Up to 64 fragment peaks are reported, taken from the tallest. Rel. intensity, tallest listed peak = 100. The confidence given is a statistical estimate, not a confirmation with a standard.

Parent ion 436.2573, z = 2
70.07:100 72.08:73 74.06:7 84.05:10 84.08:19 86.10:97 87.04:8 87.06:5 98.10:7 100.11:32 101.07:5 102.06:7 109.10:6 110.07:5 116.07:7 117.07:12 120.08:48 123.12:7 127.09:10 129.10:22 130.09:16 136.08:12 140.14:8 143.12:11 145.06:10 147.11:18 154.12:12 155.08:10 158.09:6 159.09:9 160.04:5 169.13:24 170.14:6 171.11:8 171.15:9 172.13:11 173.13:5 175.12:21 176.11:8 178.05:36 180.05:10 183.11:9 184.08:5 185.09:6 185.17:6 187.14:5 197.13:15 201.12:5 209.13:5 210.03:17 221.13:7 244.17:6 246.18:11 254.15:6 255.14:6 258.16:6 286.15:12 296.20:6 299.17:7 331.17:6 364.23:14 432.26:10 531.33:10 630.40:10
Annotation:
m/z 70.07: immonium P
m/z 72.08: immonium V
m/z 84.08: immonium K-NH3
m/z 117.07: a(2)
m/z 129.10: y(1)-H2O
m/z 130.09: y(1)-NH3
m/z 145.06: b(2)
m/z 147.11: y(1)
m/z 159.09: immonium W
m/z 246.18: y(2)
m/z 254.15: internal GPV
m/z 296.20: internal PVV
m/z 364.23: y(6)++
m/z 432.26: y(3)
m/z 531.33: y(4)
m/z 630.40: y(5)
Shortlist: {"SGPVVWVK": "almost certain, 99%"}
Modified residues: none
Chemical formula: C42H66N10O10
Calculated monoisotopic mass: 870.4963 Da
Share of listed intensity explained: 37%
Cleavages seen: 6 of 7
Residues whose order the peaks leave open: S1-G2

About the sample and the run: The material is from Mycolicibacterium smegmatis MC2 155. Experimental condition: strain: MC2155; treatment: anti-FLAG co-immunoprecipitation. The enzyme used for digestion was trypsin. These spectra were measured on Q Exactive.